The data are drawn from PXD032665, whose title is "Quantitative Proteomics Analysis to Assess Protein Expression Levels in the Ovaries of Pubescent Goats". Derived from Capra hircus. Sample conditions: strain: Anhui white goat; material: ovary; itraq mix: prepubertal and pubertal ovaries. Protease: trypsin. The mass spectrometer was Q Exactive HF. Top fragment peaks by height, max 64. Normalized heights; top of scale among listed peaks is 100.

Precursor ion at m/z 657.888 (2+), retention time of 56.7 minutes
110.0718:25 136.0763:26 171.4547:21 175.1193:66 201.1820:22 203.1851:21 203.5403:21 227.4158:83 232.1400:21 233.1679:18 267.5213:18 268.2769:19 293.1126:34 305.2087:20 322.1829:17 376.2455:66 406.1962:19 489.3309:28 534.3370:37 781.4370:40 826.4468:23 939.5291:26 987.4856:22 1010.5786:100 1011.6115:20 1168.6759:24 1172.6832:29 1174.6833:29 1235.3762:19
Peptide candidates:
* (+304.21)-AIYEVLFR (0.95)
Calculated mass: 1313.7650 Da | Cleavages seen: 5 of 7 | Observed mass: 1313.761 Da | Residues whose order the peaks leave open: Y3-E4, V5-L6
Matched peaks: Imm-Y at 136.0763, y1 at 175.1193, intact tag at 305.2087, y2 at 322.1829, b1 at 376.2455, int IYE at 406.1962, b2 at 489.3309, y4 at 534.3370, b4 at 781.4370, y6 at 826.4468, y7 at 939.5291